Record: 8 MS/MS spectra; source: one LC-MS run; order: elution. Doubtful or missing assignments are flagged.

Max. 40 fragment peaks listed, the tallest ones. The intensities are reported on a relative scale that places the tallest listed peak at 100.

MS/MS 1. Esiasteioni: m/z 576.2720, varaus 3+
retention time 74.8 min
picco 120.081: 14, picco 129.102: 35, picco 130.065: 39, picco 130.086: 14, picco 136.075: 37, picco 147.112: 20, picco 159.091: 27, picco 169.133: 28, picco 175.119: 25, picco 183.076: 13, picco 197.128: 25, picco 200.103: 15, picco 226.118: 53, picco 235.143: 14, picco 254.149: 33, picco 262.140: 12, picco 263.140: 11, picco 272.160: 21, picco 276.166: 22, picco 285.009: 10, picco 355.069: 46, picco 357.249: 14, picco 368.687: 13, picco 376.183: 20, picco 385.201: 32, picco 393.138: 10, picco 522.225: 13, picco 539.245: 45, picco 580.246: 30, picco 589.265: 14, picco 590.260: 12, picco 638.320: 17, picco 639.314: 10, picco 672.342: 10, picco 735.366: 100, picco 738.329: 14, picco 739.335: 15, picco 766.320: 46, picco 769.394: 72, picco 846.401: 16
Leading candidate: AQQHDWPQPVYNDK with an M+1 precursor, probability 99%
Annotated peaks:
735.366 y6+
226.118 int(PQ)
766.320 b6+
539.245 y4+
136.075 imm Y
129.102 y1-H2O+
580.246 b5+
169.133 int(PV-CO)
159.091 imm W
197.128 int(PV)
147.112 y1+
376.183 y3+
638.320 y5+
846.401 y7-NH3+
200.103 b2+
739.335 a6+ M+1
235.143 int(VY-CO)
130.086 y1-NH3+
589.265 int(PVYND)
738.329 a6+
522.225 y4-NH3+
183.076 b2-NH3+
262.140 y2+
263.140 int(VY)
393.138 int(YND)

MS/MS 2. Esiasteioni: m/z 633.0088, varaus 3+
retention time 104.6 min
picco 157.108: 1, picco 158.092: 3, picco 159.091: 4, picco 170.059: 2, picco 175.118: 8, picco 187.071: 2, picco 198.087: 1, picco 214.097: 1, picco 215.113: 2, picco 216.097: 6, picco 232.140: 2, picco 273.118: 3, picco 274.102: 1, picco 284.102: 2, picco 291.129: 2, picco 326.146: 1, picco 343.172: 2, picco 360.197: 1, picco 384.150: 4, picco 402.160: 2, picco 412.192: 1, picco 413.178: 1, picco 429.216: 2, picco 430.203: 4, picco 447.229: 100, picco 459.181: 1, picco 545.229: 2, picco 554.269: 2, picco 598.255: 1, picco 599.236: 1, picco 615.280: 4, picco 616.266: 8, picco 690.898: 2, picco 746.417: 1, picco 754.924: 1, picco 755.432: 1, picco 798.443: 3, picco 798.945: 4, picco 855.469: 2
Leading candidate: WNSQIVRPSNTPEIVR with an M+1 precursor, probability 90%
Annotated peaks:
175.118 y1+
798.945 y14++ M+1
159.091 imm W
798.443 y14++
158.092 y1-NH3+
284.102 b2-NH3+
855.469 y15++
690.898 y12++
746.417 y13-NH3++
755.432 y13++ M+1
754.924 y13++
157.108 y1-H2O+

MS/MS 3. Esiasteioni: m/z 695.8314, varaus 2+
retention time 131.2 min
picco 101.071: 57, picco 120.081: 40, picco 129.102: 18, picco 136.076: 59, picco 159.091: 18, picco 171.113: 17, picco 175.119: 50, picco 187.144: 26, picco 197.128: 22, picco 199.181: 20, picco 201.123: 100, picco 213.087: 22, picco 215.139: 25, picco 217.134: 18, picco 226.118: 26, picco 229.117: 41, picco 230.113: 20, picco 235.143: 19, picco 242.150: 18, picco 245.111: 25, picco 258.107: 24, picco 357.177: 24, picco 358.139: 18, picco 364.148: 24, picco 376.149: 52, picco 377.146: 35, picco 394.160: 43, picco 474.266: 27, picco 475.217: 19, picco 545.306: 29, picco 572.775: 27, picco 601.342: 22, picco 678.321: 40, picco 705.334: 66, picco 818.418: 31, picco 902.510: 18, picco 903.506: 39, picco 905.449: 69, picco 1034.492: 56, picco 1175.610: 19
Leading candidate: N(deam)LQESIC(cam)AGLER, probability 98%
Annotated peaks:
201.123 a2+
905.449 y8+
705.334 y6+
101.071 imm Q
1034.492 y9+
175.119 y1+
229.117 b2+
818.418 y7+
545.306 y5+
572.775 y10-H2O++
474.266 y4+
357.177 b3+
242.150 int(AGL)

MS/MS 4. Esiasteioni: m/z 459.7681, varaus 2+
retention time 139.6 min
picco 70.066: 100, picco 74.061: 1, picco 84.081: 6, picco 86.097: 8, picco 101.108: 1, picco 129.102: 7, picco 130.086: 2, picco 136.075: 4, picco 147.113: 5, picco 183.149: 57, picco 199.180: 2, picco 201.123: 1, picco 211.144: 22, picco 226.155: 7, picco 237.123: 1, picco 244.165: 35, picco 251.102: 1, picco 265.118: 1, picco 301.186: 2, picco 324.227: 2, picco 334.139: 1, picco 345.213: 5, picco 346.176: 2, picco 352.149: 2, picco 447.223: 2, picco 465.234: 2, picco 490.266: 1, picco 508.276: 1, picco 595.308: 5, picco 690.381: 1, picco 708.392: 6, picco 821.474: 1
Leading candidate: PLLSYTPK, probability 99%
Annotated peaks:
70.066 imm P
183.149 a2+
244.165 y2+
211.144 b2+
86.097 imm L/I
226.155 y2-H2O+
129.102 y1-H2O+
708.392 y6+
84.081 imm K-NH3
147.113 y1+
345.213 y3+
595.308 y5+
136.075 imm Y
324.227 b3+
352.149 int(SYT)
130.086 y1-NH3+
465.234 int(LSYT)
74.061 imm T
265.118 int(YT)
334.139 int(SYT-H2O)
201.123 int(LS)
490.266 y4-H2O+
690.381 y6-H2O+
101.108 imm K
251.102 int(SY)
508.276 y4+
821.474 y7+
237.123 int(YT-CO)

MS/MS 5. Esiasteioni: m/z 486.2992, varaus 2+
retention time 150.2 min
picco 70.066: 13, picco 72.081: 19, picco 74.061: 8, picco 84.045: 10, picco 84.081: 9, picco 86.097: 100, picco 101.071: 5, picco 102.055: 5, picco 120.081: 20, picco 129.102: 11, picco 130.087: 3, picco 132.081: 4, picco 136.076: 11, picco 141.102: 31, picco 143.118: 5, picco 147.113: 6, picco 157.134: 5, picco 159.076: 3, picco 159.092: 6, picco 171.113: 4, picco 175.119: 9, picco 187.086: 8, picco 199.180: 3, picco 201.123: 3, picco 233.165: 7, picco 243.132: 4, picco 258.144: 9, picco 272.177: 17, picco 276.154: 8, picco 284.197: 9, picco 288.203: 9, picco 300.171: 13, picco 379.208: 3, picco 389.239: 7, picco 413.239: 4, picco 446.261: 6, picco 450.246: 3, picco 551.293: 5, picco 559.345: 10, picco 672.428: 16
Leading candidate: SVAPKVLEK with an M+1 precursor, probability 25%; alternatively anything else, probability 75%
Annotated peaks:
86.097 imm L/I
72.081 imm V
70.066 imm P
129.102 y1-H2O+
84.045 imm E-H2O
258.144 b3+
84.081 imm K-NH3
276.154 y2+
389.239 y3+
147.113 y1+
102.055 imm E
130.087 y1-NH3+

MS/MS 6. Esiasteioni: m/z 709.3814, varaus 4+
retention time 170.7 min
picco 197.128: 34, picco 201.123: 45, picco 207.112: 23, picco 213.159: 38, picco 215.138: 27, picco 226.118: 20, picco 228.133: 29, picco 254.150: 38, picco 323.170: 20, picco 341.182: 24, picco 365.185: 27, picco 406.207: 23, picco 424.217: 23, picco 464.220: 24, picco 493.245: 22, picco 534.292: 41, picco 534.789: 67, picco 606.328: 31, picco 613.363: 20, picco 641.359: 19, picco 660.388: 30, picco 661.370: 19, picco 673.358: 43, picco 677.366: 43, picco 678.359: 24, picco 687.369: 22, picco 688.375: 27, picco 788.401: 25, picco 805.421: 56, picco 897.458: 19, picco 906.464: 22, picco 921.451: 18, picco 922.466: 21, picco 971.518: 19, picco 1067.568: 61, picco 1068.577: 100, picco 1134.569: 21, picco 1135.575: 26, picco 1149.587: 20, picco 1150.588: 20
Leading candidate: VLN(deam)GLKETYNSLGVPVGSTVQAIQAM(ox)K, probability 65%; alternatively VLNGLKETYN(deam)SLGVPVGSTVQAIQAM(ox)K, probability 10%; alternatively VLNGLKETYNSLGVPVGSTVQAIQAM(ox)K with an M+1 precursor, probability 5%; alternatively anything else, probability 20%
Annotated peaks, taking the likeliest candidate:
805.421 y7+
677.366 y6+
673.358 y13++
254.150 int(GVP)
213.159 b2+
606.328 y5+
365.185 y3+
788.401 y7-NH3+
341.182 int(PVGS)
493.245 y4+
1150.588 y11+ M+1
613.363 y6-CH4SO+
1149.587 y11+
641.359 y13-CH4SO++

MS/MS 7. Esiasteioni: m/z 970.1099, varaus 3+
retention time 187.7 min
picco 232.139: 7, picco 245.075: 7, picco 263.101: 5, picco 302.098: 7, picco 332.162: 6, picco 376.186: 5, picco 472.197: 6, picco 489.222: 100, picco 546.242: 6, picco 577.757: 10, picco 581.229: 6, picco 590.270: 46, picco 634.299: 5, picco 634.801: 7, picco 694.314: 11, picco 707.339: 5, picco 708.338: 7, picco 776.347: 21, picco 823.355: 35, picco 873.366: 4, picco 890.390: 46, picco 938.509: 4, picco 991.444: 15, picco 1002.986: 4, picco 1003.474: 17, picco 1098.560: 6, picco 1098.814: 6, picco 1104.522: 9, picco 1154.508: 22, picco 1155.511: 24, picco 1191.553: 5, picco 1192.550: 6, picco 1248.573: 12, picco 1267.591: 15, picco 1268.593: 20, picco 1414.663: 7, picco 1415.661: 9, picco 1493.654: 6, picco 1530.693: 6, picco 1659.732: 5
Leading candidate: NDVDHLEPAYLFDEGSTINWTPC(cam)GR with an M+2 precursor, probability 99%
Annotated peaks:
489.222 y4+
590.270 y5+
890.390 y7+
823.355 b7+
1155.511 b10+ M+1
1154.508 b10+
776.347 y6+
1268.593 b11+ M+1
1003.474 y8+
1267.591 b11+
991.444 b9+
1248.573 y11+
694.314 b6+
577.757 b10++
1104.522 y9+
1415.661 b12+ M+1
232.139 y2+
302.098 int(DEG)
1414.663 b12+
634.801 b11++ M+1
708.338 int(PAYLFD) M+1
245.075 int(DE)
581.229 b5+
472.197 y4-NH3+
1192.550 y10+ M+1
332.162 int(PAY)
707.339 int(PAYLFD)
376.186 int(LFD)
634.299 b11++
263.101 int(FD)
1191.553 y10+
873.366 y7-NH3+

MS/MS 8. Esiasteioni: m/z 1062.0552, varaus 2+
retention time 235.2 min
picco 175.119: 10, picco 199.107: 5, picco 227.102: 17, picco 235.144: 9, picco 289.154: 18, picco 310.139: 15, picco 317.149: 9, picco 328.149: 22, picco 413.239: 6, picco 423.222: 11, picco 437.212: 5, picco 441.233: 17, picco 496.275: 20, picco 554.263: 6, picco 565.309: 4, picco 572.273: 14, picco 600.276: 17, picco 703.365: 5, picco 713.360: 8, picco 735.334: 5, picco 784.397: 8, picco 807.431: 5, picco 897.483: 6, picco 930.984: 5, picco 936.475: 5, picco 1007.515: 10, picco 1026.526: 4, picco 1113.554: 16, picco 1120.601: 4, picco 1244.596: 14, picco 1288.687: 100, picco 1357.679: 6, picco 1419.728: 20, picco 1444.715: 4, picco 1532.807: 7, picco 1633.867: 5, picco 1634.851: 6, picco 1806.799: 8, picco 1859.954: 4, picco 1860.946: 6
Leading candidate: YVPETLMPALAELETAFAR with an M+1 precursor, probability 99%
Annotated peaks:
1288.687 y12+
328.149 int(PET)
1419.728 y13+
441.233 int(PETL)
227.102 int(PE)
310.139 int(PET-H2O)
572.273 b5-H2O+
175.119 y1+
1007.515 y9+
235.144 a2+
1532.807 y14+
1860.946 y17+ M+1
1633.867 y15+
703.365 b6+
199.107 int(PE-CO)
807.431 y7+
936.475 y8+
1859.954 y17+
1120.601 y10+
565.309 y5+

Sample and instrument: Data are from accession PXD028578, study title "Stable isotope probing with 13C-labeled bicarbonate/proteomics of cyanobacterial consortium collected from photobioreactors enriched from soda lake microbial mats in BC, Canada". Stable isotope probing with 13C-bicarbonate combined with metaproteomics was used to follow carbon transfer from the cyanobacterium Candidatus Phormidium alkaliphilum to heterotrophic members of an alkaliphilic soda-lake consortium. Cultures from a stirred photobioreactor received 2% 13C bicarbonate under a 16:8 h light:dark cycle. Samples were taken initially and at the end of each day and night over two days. enzyme=trypsin. Acquired on Q Exactive with HCD.